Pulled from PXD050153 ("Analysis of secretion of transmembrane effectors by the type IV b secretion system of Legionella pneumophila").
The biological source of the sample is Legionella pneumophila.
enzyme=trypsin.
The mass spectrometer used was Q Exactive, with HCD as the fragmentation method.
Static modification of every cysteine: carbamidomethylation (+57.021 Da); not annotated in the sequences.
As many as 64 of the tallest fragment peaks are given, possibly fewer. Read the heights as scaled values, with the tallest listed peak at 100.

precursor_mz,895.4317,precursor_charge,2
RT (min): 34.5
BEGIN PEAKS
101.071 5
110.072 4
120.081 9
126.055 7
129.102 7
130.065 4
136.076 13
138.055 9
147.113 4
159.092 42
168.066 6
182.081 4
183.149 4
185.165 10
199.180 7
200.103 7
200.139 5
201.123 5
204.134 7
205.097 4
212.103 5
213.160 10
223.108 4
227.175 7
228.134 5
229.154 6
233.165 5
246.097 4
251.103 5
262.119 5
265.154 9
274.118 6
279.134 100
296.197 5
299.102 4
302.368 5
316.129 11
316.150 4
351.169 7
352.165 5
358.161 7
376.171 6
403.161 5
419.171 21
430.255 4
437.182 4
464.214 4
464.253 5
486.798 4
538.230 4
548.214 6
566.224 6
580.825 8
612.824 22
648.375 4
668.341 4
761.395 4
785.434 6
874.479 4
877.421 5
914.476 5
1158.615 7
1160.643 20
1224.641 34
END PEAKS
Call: YSWEPNVEHALLM(ox)GK
Conf.: secure
Modifications: oxidation on M13; Formula: C81H120N20O24S; Precursor error: -0.9 ppm; Share of listed intensity explained: 43%; Cleavages seen: 10 of 14; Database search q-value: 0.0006; Precursor neutral mass: 1788.849 Da; Residues the ladder does not order: Y1-S2, P5-V7, A10-L11
Peaks accounted for:
BEGIN PEAKS
101.071 5 (?)
110.072 4 (imm(H))
120.081 9 (?)
126.055 7 (?)
129.102 7 (y1-H2O)
130.065 4 (?)
136.076 13 (imm(Y))
138.055 9 (?)
147.113 4 (y1)
159.092 42 (imm(W))
168.066 6 (?)
182.081 4 (?)
183.149 4 (?)
185.165 10 (?)
199.180 7 (?)
200.103 7 (?)
200.139 5 (?)
201.123 5 (?)
204.134 7 (y2)
205.097 4 (?)
212.103 5 (?)
213.160 10 (?)
223.108 4 (a2)
227.175 7 (?)
228.134 5 (?)
229.154 6 (?)
233.165 5 (?)
246.097 4 (?)
251.103 5 (b2)
262.119 5 (?)
265.154 9 (?)
274.118 6 (?)
279.134 100 (?)
296.197 5 (?)
299.102 4 (?)
302.368 5 (?)
316.129 11 (?)
316.150 4 (?)
351.169 7 (y3)
352.165 5 (?)
358.161 7 (?)
376.171 6 (?)
403.161 5 (int(SWE))
419.171 21 (b3-H2O)
430.255 4 (?)
437.182 4 (b3)
464.214 4 (?)
464.253 5 (y4)
486.798 4 (?)
538.230 4 (a4)
548.214 6 (b4-H2O)
566.224 6 (b4)
580.825 8 (y11-CH4SO 2+)
612.824 22 (y11 2+)
648.375 4 (y6)
668.341 4 (y12-H2O 2+)
761.395 4 (?)
785.434 6 (y7)
874.479 4 (?)
877.421 5 (?)
914.476 5 (y8)
1158.615 7 (?)
1160.643 20 (y11-CH4SO)
1224.641 34 (y11)
END PEAKS